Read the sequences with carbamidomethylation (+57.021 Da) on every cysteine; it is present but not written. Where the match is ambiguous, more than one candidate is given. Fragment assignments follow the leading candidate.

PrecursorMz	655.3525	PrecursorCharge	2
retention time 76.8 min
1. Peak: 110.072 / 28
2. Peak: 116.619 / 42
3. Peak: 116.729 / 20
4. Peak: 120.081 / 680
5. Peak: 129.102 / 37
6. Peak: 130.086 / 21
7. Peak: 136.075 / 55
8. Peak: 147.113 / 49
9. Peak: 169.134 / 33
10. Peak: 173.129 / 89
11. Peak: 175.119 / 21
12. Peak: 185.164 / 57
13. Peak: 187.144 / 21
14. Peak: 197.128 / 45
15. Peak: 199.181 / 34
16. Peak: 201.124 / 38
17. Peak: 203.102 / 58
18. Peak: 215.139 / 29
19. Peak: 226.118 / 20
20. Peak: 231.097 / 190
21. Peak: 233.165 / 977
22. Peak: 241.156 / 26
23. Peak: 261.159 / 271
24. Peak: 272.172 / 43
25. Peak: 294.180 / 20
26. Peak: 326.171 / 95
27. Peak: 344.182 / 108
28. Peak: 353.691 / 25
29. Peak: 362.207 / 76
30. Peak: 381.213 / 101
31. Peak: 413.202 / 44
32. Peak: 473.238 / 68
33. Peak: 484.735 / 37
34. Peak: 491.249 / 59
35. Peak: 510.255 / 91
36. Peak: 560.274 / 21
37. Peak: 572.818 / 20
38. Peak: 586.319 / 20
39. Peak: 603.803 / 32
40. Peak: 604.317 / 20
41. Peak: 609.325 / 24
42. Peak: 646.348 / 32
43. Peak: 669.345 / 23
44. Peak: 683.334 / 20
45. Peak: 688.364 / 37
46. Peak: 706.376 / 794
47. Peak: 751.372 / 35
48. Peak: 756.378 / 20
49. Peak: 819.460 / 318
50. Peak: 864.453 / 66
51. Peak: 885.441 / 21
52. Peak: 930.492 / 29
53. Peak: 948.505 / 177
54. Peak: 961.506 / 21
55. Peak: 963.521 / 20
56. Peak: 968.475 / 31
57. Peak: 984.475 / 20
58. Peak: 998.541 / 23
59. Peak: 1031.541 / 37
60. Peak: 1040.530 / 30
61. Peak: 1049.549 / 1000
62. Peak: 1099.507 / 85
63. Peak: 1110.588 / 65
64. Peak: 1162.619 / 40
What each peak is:
120.081	imm(F)
129.102	y1-H2O
130.086	y1-NH3
147.113	y1
169.134	internal PV-CO
187.144	internal IT-CO
197.128	internal PV
203.102	internal TE-CO
215.139	internal IT
231.097	internal TE
233.165	a2
261.159	b2
294.180	y2
326.171	internal PVE
344.182	internal ITE
353.691	y6++
362.207	b3
381.213	y3
413.202	internal PVES
473.238	b4-H2O
491.249	b4
510.255	y4
560.274	internal PVESF
572.818	y10-H2O++
586.319	b5-H2O
609.325	y5
646.348	parent-H2O++
688.364	y6-H2O
706.376	y6
819.460	y7
930.492	y8-H2O
948.505	y8
1031.541	y9-H2O
1049.549	y9
Best match: FITELPVESFK
Estimated confidence: 0.99
Mods: none | Molecular formula: C63H96N12O18 | Theoretical neutral mass: 1308.6966 Da | Error: -4.7 ppm | Explained intensity: 84% | Cleavages seen: 9 of 10 | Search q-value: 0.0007 | Protein match: Prolargin (Prelp, Q9EQP5) | Location: 108-118 | Specificity: one end was not made by the enzyme | Order not fixed by the main ion series: F1-I2

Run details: Organism(s): Rattus norvegicus. The sample: material: decellularized polycaprolactone fiber reinforced biotube. The proteins were cleaved with trypsin. Instrument = Orbitrap Fusion; fragmentation = HCD.